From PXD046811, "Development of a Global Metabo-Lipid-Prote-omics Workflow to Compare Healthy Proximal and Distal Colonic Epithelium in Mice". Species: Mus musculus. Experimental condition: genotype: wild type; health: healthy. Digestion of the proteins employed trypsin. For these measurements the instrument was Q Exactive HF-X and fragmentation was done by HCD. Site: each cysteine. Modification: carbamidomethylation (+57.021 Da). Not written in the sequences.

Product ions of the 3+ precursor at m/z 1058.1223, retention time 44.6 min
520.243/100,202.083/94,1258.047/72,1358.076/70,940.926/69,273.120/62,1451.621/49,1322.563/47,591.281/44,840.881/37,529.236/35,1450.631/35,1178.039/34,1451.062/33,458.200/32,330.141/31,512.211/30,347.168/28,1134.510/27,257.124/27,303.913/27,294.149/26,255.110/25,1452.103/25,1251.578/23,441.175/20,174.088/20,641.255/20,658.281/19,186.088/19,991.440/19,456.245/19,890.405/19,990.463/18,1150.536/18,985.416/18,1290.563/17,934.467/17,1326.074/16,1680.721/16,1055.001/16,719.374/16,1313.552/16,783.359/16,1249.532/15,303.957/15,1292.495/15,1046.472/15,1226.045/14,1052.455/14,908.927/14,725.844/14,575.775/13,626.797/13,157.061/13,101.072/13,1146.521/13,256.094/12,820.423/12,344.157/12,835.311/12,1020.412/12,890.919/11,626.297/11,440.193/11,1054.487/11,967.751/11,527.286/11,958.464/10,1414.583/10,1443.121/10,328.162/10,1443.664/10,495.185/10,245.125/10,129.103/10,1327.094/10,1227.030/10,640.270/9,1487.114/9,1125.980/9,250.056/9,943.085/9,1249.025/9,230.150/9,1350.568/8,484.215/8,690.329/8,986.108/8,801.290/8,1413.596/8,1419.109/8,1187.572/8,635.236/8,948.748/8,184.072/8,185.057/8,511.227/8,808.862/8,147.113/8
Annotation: 147.113 (y1 +K), 294.149 (y2 +M[+15.9949]), 520.243 (y4 +PE), 591.281 (y5 +A), 719.374 (y6 +K), 820.423 (y7 +T), 934.467 (y8 +N), 1150.536 (y10 +SE), 575.775 (y10^2), 1251.578 (y11 +T), 626.297 (y11^2), 690.329 (y12^2 +Q), 725.844 (y13^2 +A), 783.359 (y14^2 +D), 1680.721 (y15 +D), 840.881 (y15^2), 890.405 (y16^2 +V), 940.926 (y17^2 +T), 990.463 (y18^2 +V), 1054.487 (y19^2 +Q), 1134.510 (y20^2 +C), 1178.039 (y21^2 +S), 1258.047 (y22^2 +C), 1322.563 (y23^2 +E), 1358.076 (y24^2 +A), 1450.631 (y26^2 +GQ), 202.083 (b2 +NS), 273.120 (b3 +A), 330.141 (b4 +G), 458.200 (b5 +Q), 529.236 (b6 +A), 658.281 (b7 +E), 1292.495 (b12), 129.103 (y1-18), 230.150 (y2-64), 456.245 (y4-64), 527.286 (y5-64), 1046.472 (y9-17), 908.927 (y17-64^2), 958.464 (y18-64^2), 1125.980 (y20-17^2), 1226.045 (y22-64^2), 1249.025 (y22-18^2), 1249.532 (y22-17^2), 1290.563 (y23-64^2), 1313.552 (y23-18^2), 1326.074 (y24-64^2), 1413.596 (y25-17^2), 184.072 (b2-18), 185.057 (b2-17), 255.110 (b3-18), 256.094 (b3-17), 440.193 (b5-18), 441.175 (b5-17), 511.227 (b6-18), 512.211 (b6-17), 640.270 (b7-18), 641.255 (b7-17), 801.290 (b8-17), 174.088 (a2), 245.125 (a3), 1052.455 (prec-17^3), 186.088 (internal-GQ), 257.124 (internal-AGQ), 328.162 (internal-AGQA), 344.157 (internal-SAGQ), 101.072 (immonium Q), 626.797 (y11^2+i)
Rank 1: NSAGQAECSCQVTVDDAQTSENTKAPEM[+15.9949]K [99%]
Chemical formula: C123H202N38O54S3
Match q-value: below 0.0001
Protein match: Myosin light chain kinase, smooth muscle (Mylk, Q6PDN3)
Organism: Mus musculus
Precursor neutral mass: 3171.345 Da
Residues whose order the peaks leave open: N1-S2, S20-E21, P26-E27